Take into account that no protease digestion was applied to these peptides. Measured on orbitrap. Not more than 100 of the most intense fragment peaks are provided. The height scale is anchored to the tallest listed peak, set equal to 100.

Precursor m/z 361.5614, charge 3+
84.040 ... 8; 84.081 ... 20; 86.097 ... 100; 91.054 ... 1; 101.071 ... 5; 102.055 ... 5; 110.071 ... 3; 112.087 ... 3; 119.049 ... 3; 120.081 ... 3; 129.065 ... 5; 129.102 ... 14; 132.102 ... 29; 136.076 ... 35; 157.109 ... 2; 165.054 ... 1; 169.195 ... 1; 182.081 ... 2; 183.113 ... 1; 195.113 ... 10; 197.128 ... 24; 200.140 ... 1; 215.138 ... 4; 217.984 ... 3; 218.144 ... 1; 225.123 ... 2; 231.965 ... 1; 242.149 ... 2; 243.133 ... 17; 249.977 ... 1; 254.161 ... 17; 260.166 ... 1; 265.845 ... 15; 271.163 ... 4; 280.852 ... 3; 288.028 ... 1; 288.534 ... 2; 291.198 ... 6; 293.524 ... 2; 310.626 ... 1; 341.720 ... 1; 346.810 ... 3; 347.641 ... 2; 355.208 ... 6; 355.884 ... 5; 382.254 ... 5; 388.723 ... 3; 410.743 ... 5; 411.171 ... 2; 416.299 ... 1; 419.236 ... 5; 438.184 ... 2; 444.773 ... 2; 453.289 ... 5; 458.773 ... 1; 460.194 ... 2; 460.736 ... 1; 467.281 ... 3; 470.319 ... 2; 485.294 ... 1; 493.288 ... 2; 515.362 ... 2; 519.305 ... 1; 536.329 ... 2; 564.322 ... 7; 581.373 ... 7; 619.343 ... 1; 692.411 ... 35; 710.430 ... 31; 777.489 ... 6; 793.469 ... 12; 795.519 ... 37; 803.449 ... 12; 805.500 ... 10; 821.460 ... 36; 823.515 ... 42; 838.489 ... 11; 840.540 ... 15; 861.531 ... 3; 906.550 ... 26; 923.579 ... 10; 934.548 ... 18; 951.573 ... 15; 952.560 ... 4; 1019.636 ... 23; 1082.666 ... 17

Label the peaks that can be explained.
y1 +L: 132.10
b2 +RP: 254.16
b3 +K: 382.25
b4 +A: 453.29
b5^2+ +K: 291.20
b6 +E: 710.43
b7 +I: 823.52
b8 +Q: 951.57
y2-H2O: 242.15
y2-NH3: 243.13
b4-H2O^2+: 218.14
b7-H2O: 805.50
b8-NH3: 934.55
b8-H2O^2+: 467.28
a7: 795.52
a8: 923.58
precursor-NH3^3+: 355.88
precursor: 1082.67
int KA: 200.14
K-NH3 immonium: 84.08
L/I immonium: 86.10
Q immonium: 101.07
E immonium: 102.06
R-NH3 immonium: 112.09

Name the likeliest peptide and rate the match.
* RPKAKEIQL - 0.99

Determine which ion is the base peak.
m/z 86.097 corresponds to L/I immonium, i.e. the immonium ion of leucine or isoleucine.